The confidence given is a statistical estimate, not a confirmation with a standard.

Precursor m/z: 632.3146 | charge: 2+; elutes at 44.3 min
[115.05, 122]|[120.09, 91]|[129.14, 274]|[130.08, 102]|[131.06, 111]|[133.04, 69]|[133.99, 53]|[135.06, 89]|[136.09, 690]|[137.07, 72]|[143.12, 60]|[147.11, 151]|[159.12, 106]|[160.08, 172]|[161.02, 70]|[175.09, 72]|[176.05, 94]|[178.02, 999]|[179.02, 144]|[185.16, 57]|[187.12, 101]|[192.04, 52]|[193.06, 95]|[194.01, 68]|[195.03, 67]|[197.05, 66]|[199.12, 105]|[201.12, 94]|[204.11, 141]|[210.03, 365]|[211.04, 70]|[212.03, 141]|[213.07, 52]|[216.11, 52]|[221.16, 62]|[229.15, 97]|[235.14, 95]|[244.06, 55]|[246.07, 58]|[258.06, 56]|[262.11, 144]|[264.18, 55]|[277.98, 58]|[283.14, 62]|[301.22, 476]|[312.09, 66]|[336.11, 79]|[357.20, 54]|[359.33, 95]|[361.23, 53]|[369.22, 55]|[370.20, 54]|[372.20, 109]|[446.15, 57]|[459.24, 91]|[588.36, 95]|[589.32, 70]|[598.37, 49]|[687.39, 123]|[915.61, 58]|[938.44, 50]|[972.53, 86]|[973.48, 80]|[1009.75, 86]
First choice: AGYGDLVESAPGK
Certainty: secure, 99%
Modifications: none | Formula: C55H86N14O20 | Precursor error: +0.3 ppm | Explained intensity: 33% | Specificity: one end was not made by the enzyme
What each peak is:
[115.05, 122] unknown|[120.09, 91] unknown|[129.14, 274] b2|[130.08, 102] unknown|[131.06, 111] unknown|[133.04, 69] unknown|[133.99, 53] unknown|[135.06, 89] unknown|[136.09, 690] imm(Y)|[137.07, 72] unknown|[143.12, 60] unknown|[147.11, 151] y1|[159.12, 106] unknown|[160.08, 172] unknown|[161.02, 70] unknown|[175.09, 72] unknown|[176.05, 94] unknown|[178.02, 999] unknown|[179.02, 144] unknown|[185.16, 57] unknown|[187.12, 101] y2-NH3|[192.04, 52] unknown|[193.06, 95] unknown|[194.01, 68] unknown|[195.03, 67] unknown|[197.05, 66] unknown|[199.12, 105] unknown|[201.12, 94] unknown|[204.11, 141] y2|[210.03, 365] unknown|[211.04, 70] unknown|[212.03, 141] unknown|[213.07, 52] unknown|[216.11, 52] unknown|[221.16, 62] unknown|[229.15, 97] unknown|[235.14, 95] unknown|[244.06, 55] unknown|[246.07, 58] unknown|[258.06, 56] unknown|[262.11, 144] unknown|[264.18, 55] a3|[277.98, 58] unknown|[283.14, 62] y3-H2O|[301.22, 476] y3|[312.09, 66] unknown|[336.11, 79] unknown|[357.20, 54] unknown|[359.33, 95] unknown|[361.23, 53] unknown|[369.22, 55] unknown|[370.20, 54] unknown|[372.20, 109] y4|[446.15, 57] b5-H2O|[459.24, 91] y5|[588.36, 95] y6|[589.32, 70] unknown|[598.37, 49] unknown|[687.39, 123] y7|[915.61, 58] y9|[938.44, 50] unknown|[972.53, 86] y10|[973.48, 80] unknown|[1009.75, 86] unknown

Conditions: Cleavage enzyme: trypsin. Ion dissociation was performed by HCD. Fragment masses are of low resolution, good to about 0.5 m/z.